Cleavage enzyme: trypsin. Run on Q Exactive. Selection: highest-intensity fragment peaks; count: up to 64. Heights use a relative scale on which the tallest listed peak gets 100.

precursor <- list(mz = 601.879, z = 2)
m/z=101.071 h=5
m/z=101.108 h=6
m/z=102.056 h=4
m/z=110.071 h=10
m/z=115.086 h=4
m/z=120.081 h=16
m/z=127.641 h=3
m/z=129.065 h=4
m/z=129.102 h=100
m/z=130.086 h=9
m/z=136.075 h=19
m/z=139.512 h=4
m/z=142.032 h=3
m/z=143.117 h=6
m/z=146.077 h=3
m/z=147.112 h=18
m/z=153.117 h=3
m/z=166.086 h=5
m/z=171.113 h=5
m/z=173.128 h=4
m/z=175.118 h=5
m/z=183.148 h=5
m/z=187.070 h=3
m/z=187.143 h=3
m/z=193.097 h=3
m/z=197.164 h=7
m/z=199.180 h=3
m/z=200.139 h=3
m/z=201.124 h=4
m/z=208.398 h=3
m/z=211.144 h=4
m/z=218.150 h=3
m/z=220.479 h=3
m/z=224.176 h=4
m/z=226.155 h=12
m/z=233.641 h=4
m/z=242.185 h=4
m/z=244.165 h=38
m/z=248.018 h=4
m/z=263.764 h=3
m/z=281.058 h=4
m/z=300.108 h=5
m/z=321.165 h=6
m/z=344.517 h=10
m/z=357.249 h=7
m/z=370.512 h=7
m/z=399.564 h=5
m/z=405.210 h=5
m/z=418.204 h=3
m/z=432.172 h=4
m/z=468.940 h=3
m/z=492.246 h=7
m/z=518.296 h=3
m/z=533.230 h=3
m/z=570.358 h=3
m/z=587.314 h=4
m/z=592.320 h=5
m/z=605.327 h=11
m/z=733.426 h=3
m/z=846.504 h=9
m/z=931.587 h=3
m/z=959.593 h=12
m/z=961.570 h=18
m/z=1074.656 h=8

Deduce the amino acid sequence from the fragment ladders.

From precursor m/z 601.879 and charge 2+, the neutral mass comes to 1201.743 Da.

y series, C-terminal residue first, counted from water plus a proton (19.018):
y1 147.112: +128.094 = K
y2 244.165: +97.053 = P
y3 357.249: +113.084 = L/I
y? 961.570: +604.321 = an unresolved gap
y? 1074.656: +113.086 = L/I
Beyond the last y ion, up to the whole peptide (MH+): 128.09 = K

b series | from N-terminus | start H+ (1.007):
b2 242.185: +241.178 = a gap, perhaps K + L/I
b? 570.358: +328.173 = an unresolved gap
b? 733.426: +163.068 = Y
b? 846.504: +113.078 = L/I
b? 959.593: +113.089 = L/I
MH+ minus water minus the last b ion: 225.15 = a gap, perhaps K + P

These singly charged ions give only part of the sequence: KL[328.173 Da]YLLPK. Each L may be isoleucine.

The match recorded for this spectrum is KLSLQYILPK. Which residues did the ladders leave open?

- SLQ: calculated 328.175, observed 328.173
The peptide's calculated mass is 1201.743 Da.

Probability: 99%
Peak labels: 129.102 = y1-H2O+ | 244.165 = y2+ | 136.075 = Imm-Y | 147.112 = y1+ | 961.570 = y8+ | 226.155 = y2-H2O+ | 959.593 = b8+ | 846.504 = b7+ | 130.086 = y1-NH3+ | 1074.656 = y9+ | 492.246 = int SLQY | 357.249 = y3+ | 101.108 = a1+ | 101.071 = Imm-Q | 405.210 = int LQY | 242.185 = b2+ | 224.176 = b2-H2O+ | 518.296 = int LQYI | 570.358 = b5+ | 733.426 = b6+